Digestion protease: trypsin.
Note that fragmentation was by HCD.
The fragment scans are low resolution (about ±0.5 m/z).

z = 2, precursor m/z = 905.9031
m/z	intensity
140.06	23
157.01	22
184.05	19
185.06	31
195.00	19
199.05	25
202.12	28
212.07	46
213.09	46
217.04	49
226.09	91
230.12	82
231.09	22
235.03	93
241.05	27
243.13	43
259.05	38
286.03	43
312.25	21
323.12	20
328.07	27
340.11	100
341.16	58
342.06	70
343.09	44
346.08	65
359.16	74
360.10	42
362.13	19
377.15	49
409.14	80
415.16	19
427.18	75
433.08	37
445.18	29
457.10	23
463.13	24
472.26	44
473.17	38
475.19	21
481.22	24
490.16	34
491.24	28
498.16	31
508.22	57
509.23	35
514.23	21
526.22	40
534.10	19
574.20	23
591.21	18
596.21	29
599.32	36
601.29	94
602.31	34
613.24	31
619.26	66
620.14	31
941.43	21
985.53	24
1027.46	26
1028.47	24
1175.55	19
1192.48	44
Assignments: 235.03 [y2 +TD]; 1192.48 [y11]; 230.12 [b2 +QT]; 377.15 [b3 +F]; 490.16 [b4 +L]; 619.26 [b5 +E]; 475.19 [y4-H2O]; 212.07 [b2-H2O]; 213.09 [b2-NH3]; 359.16 [b3-H2O]; 472.26 [b4-H2O]; 601.29 [b5-H2O]; 941.43 [b8-NH3]; 1027.46 [b9-H2O]; 202.12 [a2]; 591.21 [a5]; 602.31 [b5-H2O 13C]; 620.14 [b5 13C]
Peptide matches:
* QTFLEPQNSVSSEETD - strong, 90%
Modifications: none; Matched intensity: 34%; Bonds covered: 5 of 15; Observed mass: 1809.792 Da